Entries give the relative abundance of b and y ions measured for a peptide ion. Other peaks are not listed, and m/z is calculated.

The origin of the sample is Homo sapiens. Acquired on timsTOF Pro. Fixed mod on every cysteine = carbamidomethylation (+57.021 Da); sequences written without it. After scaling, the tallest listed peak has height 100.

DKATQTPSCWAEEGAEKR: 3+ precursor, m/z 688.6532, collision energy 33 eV
m/z = 244.129, intensity = 11, id = b2;
m/z = 280.661, intensity = 36, id = y5++;
m/z = 303.214, intensity = 13, id = y2;
m/z = 315.166, intensity = 29, id = b3;
m/z = 345.182, intensity = 35, id = y6++;
m/z = 409.704, intensity = 34, id = y7++;
m/z = 416.214, intensity = 27, id = b4;
m/z = 432.257, intensity = 20, id = y3;
m/z = 445.222, intensity = 48, id = y8++;
m/z = 503.294, intensity = 26, id = y4;
m/z = 538.262, intensity = 19, id = y9++;
m/z = 544.273, intensity = 40, id = b5;
m/z = 560.315, intensity = 100, id = y5;
m/z = 588.261, intensity = 25, id = b10++;
m/z = 618.277, intensity = 24, id = y10++;
m/z = 623.780, intensity = 26, id = b11++;
m/z = 645.320, intensity = 26, id = b6;
m/z = 661.793, intensity = 35, id = y11++;
m/z = 689.358, intensity = 78, id = y6;
m/z = 710.320, intensity = 26, id = y12++;
m/z = 760.844, intensity = 22, id = y13++;
m/z = 781.333, intensity = 21, id = b14++;
m/z = 816.852, intensity = 25, id = b15++;
m/z = 818.400, intensity = 42, id = y7;
m/z = 824.873, intensity = 20, id = y14++;
m/z = 829.405, intensity = 5, id = b8;
m/z = 875.397, intensity = 24, id = y15++;
m/z = 889.437, intensity = 31, id = y8;
m/z = 910.915, intensity = 24, id = y16++;
m/z = 989.436, intensity = 11, id = b9;
m/z = 1075.517, intensity = 23, id = y9;
m/z = 1175.515, intensity = 15, id = b10;
m/z = 1246.552, intensity = 24, id = b11;
m/z = 1375.595, intensity = 12, id = b12

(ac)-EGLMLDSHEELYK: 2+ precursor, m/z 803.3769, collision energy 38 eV
m/z = 310.176, intensity = 28, id = y2;
m/z = 423.260, intensity = 36, id = y3;
m/z = 473.206, intensity = 72, id = b4;
m/z = 552.303, intensity = 75, id = y4;
m/z = 586.291, intensity = 59, id = b5;
m/z = 681.345, intensity = 13, id = y5;
m/z = 701.317, intensity = 87, id = b6;
m/z = 788.349, intensity = 100, id = b7;
m/z = 818.404, intensity = 16, id = y6;
m/z = 905.436, intensity = 76, id = y7;
m/z = 925.408, intensity = 16, id = b8;
m/z = 1020.463, intensity = 68, id = y8;
m/z = 1054.451, intensity = 33, id = b9;
m/z = 1133.547, intensity = 62, id = y9;
m/z = 1296.578, intensity = 70, id = b11

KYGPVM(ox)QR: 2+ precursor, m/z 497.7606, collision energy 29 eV
m/z = 303.178, intensity = 12, id = y2;
m/z = 349.187, intensity = 14, id = b3;
m/z = 450.213, intensity = 44, id = y3;
m/z = 545.308, intensity = 19, id = b5;
m/z = 549.281, intensity = 26, id = y4;
m/z = 646.334, intensity = 27, id = y5;
m/z = 703.356, intensity = 100, id = y6;
m/z = 820.402, intensity = 22, id = b7;
m/z = 866.419, intensity = 31, id = y7

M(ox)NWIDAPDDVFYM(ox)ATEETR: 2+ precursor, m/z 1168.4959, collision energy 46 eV
m/z = 262.086, intensity = 100, id = b2;
m/z = 448.165, intensity = 39, id = b3;
m/z = 534.252, intensity = 59, id = y4;
m/z = 561.249, intensity = 14, id = b4;
m/z = 635.299, intensity = 87, id = y5;
m/z = 676.276, intensity = 72, id = b5;
m/z = 706.337, intensity = 72, id = y6;
m/z = 747.313, intensity = 86, id = b6;
m/z = 853.372, intensity = 32, id = y7;
m/z = 1016.435, intensity = 90, id = y8;
m/z = 1163.504, intensity = 39, id = y9;
m/z = 1173.488, intensity = 68, id = b10;
m/z = 1377.599, intensity = 56, id = y11;
m/z = 1589.679, intensity = 86, id = y13

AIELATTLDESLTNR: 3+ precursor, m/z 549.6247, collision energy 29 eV
m/z = 390.210, intensity = 98, id = y3;
m/z = 503.294, intensity = 62, id = y4;
m/z = 590.326, intensity = 35, id = y5;
m/z = 719.368, intensity = 100, id = y6;
m/z = 834.395, intensity = 98, id = y7

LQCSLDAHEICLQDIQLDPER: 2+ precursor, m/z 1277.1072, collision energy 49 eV
m/z = 401.214, intensity = 100, id = y3;
m/z = 629.325, intensity = 75, id = y5;
m/z = 717.324, intensity = 12, id = b6;
m/z = 757.384, intensity = 25, id = y6;
m/z = 788.361, intensity = 69, id = b7;
m/z = 870.468, intensity = 52, id = y7;
m/z = 925.420, intensity = 29, id = b8;
m/z = 985.495, intensity = 12, id = y8;
m/z = 1054.462, intensity = 64, id = b9;
m/z = 1386.668, intensity = 27, id = y11

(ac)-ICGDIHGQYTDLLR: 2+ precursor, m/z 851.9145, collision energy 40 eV
m/z = 316.133, intensity = 54, id = b2;
m/z = 373.154, intensity = 43, id = b3;
m/z = 401.287, intensity = 26, id = y3;
m/z = 488.181, intensity = 100, id = b4;
m/z = 516.314, intensity = 34, id = y4;
m/z = 601.265, intensity = 40, id = b5;
m/z = 617.362, intensity = 19, id = y5;
m/z = 738.324, intensity = 49, id = b6;
m/z = 780.425, intensity = 79, id = y6;
m/z = 795.345, intensity = 15, id = b7;
m/z = 908.484, intensity = 8, id = y7;
m/z = 923.404, intensity = 20, id = b8;
m/z = 965.505, intensity = 38, id = y8;
m/z = 1086.467, intensity = 9, id = b9;
m/z = 1102.564, intensity = 77, id = y9;
m/z = 1215.648, intensity = 19, id = y10;
m/z = 1302.542, intensity = 43, id = b11;
m/z = 1387.696, intensity = 8, id = y12;
m/z = 1415.626, intensity = 38, id = b12;
m/z = 1528.710, intensity = 40, id = b13

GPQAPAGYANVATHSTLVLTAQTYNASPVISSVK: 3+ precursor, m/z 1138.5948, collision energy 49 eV
m/z = 283.140, intensity = 67, id = b3;
m/z = 333.213, intensity = 63, id = y3;
m/z = 354.177, intensity = 74, id = b4;
m/z = 420.245, intensity = 44, id = y4;
m/z = 451.230, intensity = 100, id = b5;
m/z = 522.267, intensity = 71, id = b6;
m/z = 533.329, intensity = 57, id = y5;
m/z = 579.289, intensity = 32, id = b7;
m/z = 697.370, intensity = 58, id = y13++;
m/z = 711.842, intensity = 32, id = b15++;
m/z = 729.451, intensity = 69, id = y7;
m/z = 732.888, intensity = 49, id = y14++;
m/z = 742.352, intensity = 10, id = b8;
m/z = 783.412, intensity = 49, id = y15++;
m/z = 813.389, intensity = 40, id = b9;
m/z = 816.483, intensity = 68, id = y8;
m/z = 818.908, intensity = 55, id = b17++;
m/z = 868.442, intensity = 88, id = b18++;
m/z = 887.520, intensity = 55, id = y9;
m/z = 889.488, intensity = 11, id = y17++;
m/z = 924.984, intensity = 74, id = b19++;
m/z = 927.432, intensity = 11, id = b10;
m/z = 975.508, intensity = 75, id = b20++;
m/z = 1001.563, intensity = 48, id = y10;
m/z = 1011.026, intensity = 95, id = b21++;
m/z = 1026.500, intensity = 49, id = b11;
m/z = 1075.055, intensity = 53, id = b22++;
m/z = 1108.600, intensity = 59, id = y21++;
m/z = 1125.579, intensity = 10, id = b23++;
m/z = 1159.124, intensity = 46, id = y22++;
m/z = 1164.626, intensity = 53, id = y11;
m/z = 1198.585, intensity = 91, id = b13;
m/z = 1207.111, intensity = 51, id = b24++;
m/z = 1264.132, intensity = 70, id = b25++;
m/z = 1265.674, intensity = 29, id = y12;
m/z = 1299.651, intensity = 75, id = b26++;
m/z = 1335.644, intensity = 54, id = b14;
m/z = 1343.167, intensity = 55, id = b27++;
m/z = 1393.732, intensity = 33, id = y13;
m/z = 1441.228, intensity = 73, id = b29++;
m/z = 1446.759, intensity = 57, id = y28++;
m/z = 1464.769, intensity = 11, id = y14;
m/z = 1497.770, intensity = 28, id = b30++;
m/z = 1530.804, intensity = 46, id = y30++;
m/z = 1565.817, intensity = 22, id = y15;
m/z = 1566.322, intensity = 26, id = y31++

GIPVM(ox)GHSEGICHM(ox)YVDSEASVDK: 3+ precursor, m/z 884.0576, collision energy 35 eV
m/z = 262.140, intensity = 42, id = y2;
m/z = 361.208, intensity = 20, id = y3;
m/z = 514.269, intensity = 63, id = b5;
m/z = 519.277, intensity = 40, id = y5;
m/z = 696.313, intensity = 35, id = b13++;
m/z = 698.806, intensity = 100, id = y12++;
m/z = 708.350, intensity = 53, id = b7;
m/z = 769.831, intensity = 50, id = b14++;
m/z = 778.821, intensity = 35, id = y13++;
m/z = 851.363, intensity = 35, id = b15++;
m/z = 863.874, intensity = 50, id = y15++;
m/z = 924.424, intensity = 16, id = b9;
m/z = 958.410, intensity = 52, id = b17++;
m/z = 971.911, intensity = 28, id = y17++;
m/z = 1040.441, intensity = 37, id = y18++;
m/z = 1112.511, intensity = 21, id = y10;
m/z = 1142.469, intensity = 9, id = y20++;
m/z = 1240.530, intensity = 35, id = y22++

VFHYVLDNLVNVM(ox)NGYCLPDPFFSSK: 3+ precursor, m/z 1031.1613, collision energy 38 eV
m/z = 321.177, intensity = 100, id = y3;
m/z = 380.213, intensity = 37, id = b6++;
m/z = 384.203, intensity = 33, id = b3;
m/z = 462.727, intensity = 55, id = y8++;
m/z = 468.245, intensity = 55, id = y4;
m/z = 494.748, intensity = 38, id = b8++;
m/z = 519.269, intensity = 34, id = y9++;
m/z = 547.266, intensity = 27, id = b4;
m/z = 551.290, intensity = 51, id = b9++;
m/z = 599.284, intensity = 18, id = y10++;
m/z = 600.824, intensity = 32, id = b10++;
m/z = 646.335, intensity = 67, id = b5;
m/z = 657.846, intensity = 31, id = b11++;
m/z = 680.816, intensity = 53, id = y11++;
m/z = 707.380, intensity = 60, id = b12++;
m/z = 712.366, intensity = 79, id = y6;
m/z = 759.419, intensity = 25, id = b6;
m/z = 766.348, intensity = 52, id = y13++;
m/z = 780.898, intensity = 31, id = b13++;
m/z = 837.919, intensity = 64, id = b14++;
m/z = 839.866, intensity = 34, id = y14++;
m/z = 866.430, intensity = 45, id = b15++;
m/z = 889.400, intensity = 34, id = y15++;
m/z = 924.446, intensity = 57, id = y8;
m/z = 946.421, intensity = 44, id = y16++;
m/z = 947.961, intensity = 29, id = b16++;
m/z = 988.489, intensity = 35, id = b8;
m/z = 995.956, intensity = 40, id = y17++;
m/z = 1027.977, intensity = 51, id = b17++;
m/z = 1037.530, intensity = 15, id = y9;
m/z = 1052.498, intensity = 28, id = y18++;
m/z = 1084.519, intensity = 38, id = b18++;
m/z = 1101.573, intensity = 6, id = b9;
m/z = 1197.561, intensity = 23, id = y10;
m/z = 1200.641, intensity = 14, id = b10;
m/z = 1312.619, intensity = 35, id = b22++;
m/z = 1314.684, intensity = 6, id = b11;
m/z = 1386.153, intensity = 25, id = b23++;
m/z = 1413.753, intensity = 8, id = b12;
m/z = 1417.646, intensity = 15, id = y12;
m/z = 1429.669, intensity = 22, id = b24++;
m/z = 1473.186, intensity = 6, id = b25++;
m/z = 1531.689, intensity = 27, id = y13;
m/z = 1560.788, intensity = 14, id = b13

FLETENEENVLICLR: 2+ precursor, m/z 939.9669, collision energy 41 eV
m/z = 261.160, intensity = 100, id = b2;
m/z = 448.234, intensity = 96, id = y3;
m/z = 561.318, intensity = 31, id = y4;
m/z = 674.402, intensity = 20, id = y5;
m/z = 773.470, intensity = 65, id = y6;
m/z = 887.513, intensity = 75, id = y7;
m/z = 1016.556, intensity = 51, id = y8

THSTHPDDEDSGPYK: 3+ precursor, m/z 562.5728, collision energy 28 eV
m/z = 239.114, intensity = 47, id = b2;
m/z = 282.630, intensity = 21, id = b5++;
m/z = 310.176, intensity = 3, id = y2;
m/z = 326.146, intensity = 51, id = b3;
m/z = 388.670, intensity = 24, id = b7++;
m/z = 407.229, intensity = 85, id = y3;
m/z = 427.194, intensity = 21, id = b4;
m/z = 446.183, intensity = 33, id = b8++;
m/z = 464.250, intensity = 19, id = y4;
m/z = 510.704, intensity = 17, id = b9++;
m/z = 551.282, intensity = 63, id = y5;
m/z = 561.733, intensity = 100, id = y10++;
m/z = 564.253, intensity = 30, id = b5;
m/z = 568.218, intensity = 41, id = b10++;
m/z = 611.734, intensity = 22, id = b11++;
m/z = 630.262, intensity = 32, id = y11++;
m/z = 640.245, intensity = 54, id = b12++;
m/z = 666.309, intensity = 21, id = y6;
m/z = 680.786, intensity = 16, id = y12++;
m/z = 688.771, intensity = 26, id = b13++;
m/z = 724.302, intensity = 40, id = y13++;
m/z = 792.832, intensity = 8, id = y14++;
m/z = 795.352, intensity = 20, id = y7;
m/z = 891.359, intensity = 3, id = b8;
m/z = 910.379, intensity = 28, id = y8;
m/z = 1025.406, intensity = 29, id = y9;
m/z = 1122.459, intensity = 46, id = y10;
m/z = 1222.461, intensity = 3, id = b11;
m/z = 1279.482, intensity = 13, id = b12

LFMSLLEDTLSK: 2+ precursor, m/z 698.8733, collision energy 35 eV
m/z = 234.145, intensity = 20, id = y2;
m/z = 261.160, intensity = 43, id = b2;
m/z = 347.229, intensity = 24, id = y3;
m/z = 392.200, intensity = 23, id = b3;
m/z = 448.277, intensity = 29, id = y4;
m/z = 479.232, intensity = 50, id = b4;
m/z = 563.304, intensity = 33, id = y5;
m/z = 592.316, intensity = 19, id = b5;
m/z = 692.346, intensity = 85, id = y6;
m/z = 705.400, intensity = 9, id = b6;
m/z = 805.430, intensity = 100, id = y7;
m/z = 834.443, intensity = 15, id = b7;
m/z = 918.514, intensity = 24, id = y8;
m/z = 1005.546, intensity = 80, id = y9;
m/z = 1050.518, intensity = 8, id = b9;
m/z = 1136.587, intensity = 77, id = y10;
m/z = 1283.655, intensity = 16, id = y11